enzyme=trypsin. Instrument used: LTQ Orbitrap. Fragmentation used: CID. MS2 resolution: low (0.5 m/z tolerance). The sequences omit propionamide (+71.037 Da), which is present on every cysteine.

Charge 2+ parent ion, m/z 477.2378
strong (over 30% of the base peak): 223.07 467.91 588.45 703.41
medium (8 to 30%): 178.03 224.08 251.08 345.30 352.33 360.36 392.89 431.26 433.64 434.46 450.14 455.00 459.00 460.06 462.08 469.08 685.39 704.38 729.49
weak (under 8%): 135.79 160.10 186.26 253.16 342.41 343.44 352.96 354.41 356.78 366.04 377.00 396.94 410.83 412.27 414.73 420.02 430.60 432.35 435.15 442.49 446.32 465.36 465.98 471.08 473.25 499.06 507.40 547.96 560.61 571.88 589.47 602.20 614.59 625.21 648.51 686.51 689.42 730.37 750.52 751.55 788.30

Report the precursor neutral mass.
The neutral mass is 952.461 Da, from (m/z − 1.00728) × 2.

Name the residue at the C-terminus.
That is lysine (K).

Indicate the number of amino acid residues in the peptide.
8 residues in total.

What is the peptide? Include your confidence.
{"SYDDLRGK": "99%"}

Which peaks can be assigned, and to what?
186.26 [y2-H2O]; 223.07 [a2]; 251.08 [b2]; 352.33 [y6 2+]; 360.36 [y3]; 366.04 [b3]; 433.64 [y7 2+]; 467.91 [precursor-H2O 2+]; 473.25 [y4]; 588.45 [y5]; 589.47 [y5 M+1]; 685.39 [y6-H2O]; 703.41 [y6]; 704.38 [y6 M+1]; 750.52 [b6]

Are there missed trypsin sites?
1, after R6.

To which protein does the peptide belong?
Glutamine ABC transporter substrate-binding protein (CPZ25_009665, A0A2A5TCN8), residues 137 to 144.

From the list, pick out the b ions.
b2, b3 and b6.